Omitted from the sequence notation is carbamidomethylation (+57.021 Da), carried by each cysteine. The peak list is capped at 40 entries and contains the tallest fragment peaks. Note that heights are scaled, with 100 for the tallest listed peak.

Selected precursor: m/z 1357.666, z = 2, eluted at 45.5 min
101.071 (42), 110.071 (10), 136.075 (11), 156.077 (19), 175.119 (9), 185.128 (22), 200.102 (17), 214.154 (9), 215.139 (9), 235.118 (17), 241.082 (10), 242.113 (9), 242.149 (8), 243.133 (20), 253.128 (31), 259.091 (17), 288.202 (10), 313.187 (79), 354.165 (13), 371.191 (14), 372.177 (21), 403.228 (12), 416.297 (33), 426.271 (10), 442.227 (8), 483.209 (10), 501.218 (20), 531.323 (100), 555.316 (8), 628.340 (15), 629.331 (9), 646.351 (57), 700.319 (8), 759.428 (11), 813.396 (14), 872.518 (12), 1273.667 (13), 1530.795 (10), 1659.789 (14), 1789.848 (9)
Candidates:
- IAQLEEELEEEQGNTELIN[Deamidated]DRLK (0.99)
Molecular formula: C114H188N30O46
Monoisotopic mass: 2713.3294 Da
Explained intensity: 76%
Bond coverage: 11 of 22
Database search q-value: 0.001
Protein match: Myosin-9 (Myh9, Q8VDD5)
Species: Mus musculus
Measured neutral mass: 2713.317 Da
Peak labels:
- 101.071: imm. Q
- 185.128: b2
- 200.102: int AQ
- 214.154: int QL-CO
- 215.139: int LE-CO
- 241.082: int EE-H2O
- 242.149: int QL
- 243.133: int LE
- 259.091: int EE
- 313.187: b3
- 354.165: int LEE-H2O
- 371.191: int QLE
- 372.177: int LEE
- 416.297: y3
- 426.271: b4
- 442.227: int AQLE
- 501.218: int LEEE
- 531.323: y4
- 555.316: b5
- 628.340: y5-H2O
- 646.351: y5
- 759.428: y6
- 813.396: b7
- 872.518: y7
- 1273.667: y11

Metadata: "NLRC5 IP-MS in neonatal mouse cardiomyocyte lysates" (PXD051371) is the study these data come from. The sample was taken from Mus musculus. Digestion was done with trypsin. Tandem mass spectra were obtained on Q Exactive HF by means of HCD fragmentation.